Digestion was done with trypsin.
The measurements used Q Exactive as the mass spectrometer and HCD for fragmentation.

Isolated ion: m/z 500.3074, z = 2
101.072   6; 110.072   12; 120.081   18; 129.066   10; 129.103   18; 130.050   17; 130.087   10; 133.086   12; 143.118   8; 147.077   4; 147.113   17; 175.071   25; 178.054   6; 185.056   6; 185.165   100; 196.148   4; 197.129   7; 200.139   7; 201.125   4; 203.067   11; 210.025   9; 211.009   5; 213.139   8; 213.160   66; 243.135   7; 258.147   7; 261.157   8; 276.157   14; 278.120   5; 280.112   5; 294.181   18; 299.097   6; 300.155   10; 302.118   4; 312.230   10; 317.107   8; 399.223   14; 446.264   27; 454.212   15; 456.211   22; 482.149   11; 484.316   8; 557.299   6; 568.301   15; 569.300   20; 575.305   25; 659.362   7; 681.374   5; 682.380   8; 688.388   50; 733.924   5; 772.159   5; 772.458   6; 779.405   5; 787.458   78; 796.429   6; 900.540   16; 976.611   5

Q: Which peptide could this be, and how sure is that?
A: VLVLEGIEK (prob. 99%)

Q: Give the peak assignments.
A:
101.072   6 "unassigned"; 110.072   12 "unassigned"; 120.081   18 "unassigned"; 129.066   10 "unassigned"; 129.103   18 "y1-H2O"; 130.050   17 "unassigned"; 130.087   10 "y1-NH3"; 133.086   12 "unassigned"; 143.118   8 "unassigned"; 147.077   4 "unassigned"; 147.113   17 "y1"; 175.071   25 "unassigned"; 178.054   6 "unassigned"; 185.056   6 "unassigned"; 185.165   100 "a2"; 196.148   4 "unassigned"; 197.129   7 "unassigned"; 200.139   7 "unassigned"; 201.125   4 "unassigned"; 203.067   11 "unassigned"; 210.025   9 "unassigned"; 211.009   5 "unassigned"; 213.139   8 "unassigned"; 213.160   66 "b2"; 243.135   7 "int. LE"; 258.147   7 "y2-H2O"; 261.157   8 "unassigned"; 276.157   14 "y2"; 278.120   5 "unassigned"; 280.112   5 "unassigned"; 294.181   18 "unassigned"; 299.097   6 "unassigned"; 300.155   10 "int. LEG"; 302.118   4 "unassigned"; 312.230   10 "b3"; 317.107   8 "unassigned"; 399.223   14 "int. VLEG"; 446.264   27 "y4"; 454.212   15 "unassigned"; 456.211   22 "unassigned"; 482.149   11 "unassigned"; 484.316   8 "unassigned"; 557.299   6 "y5-H2O"; 568.301   15 "unassigned"; 569.300   20 "unassigned"; 575.305   25 "y5"; 659.362   7 "unassigned"; 681.374   5 "unassigned"; 682.380   8 "unassigned"; 688.388   50 "y6"; 733.924   5 "unassigned"; 772.159   5 "unassigned"; 772.458   6 "unassigned"; 779.405   5 "unassigned"; 787.458   78 "y7"; 796.429   6 "unassigned"; 900.540   16 "y8"; 976.611   5 "unassigned"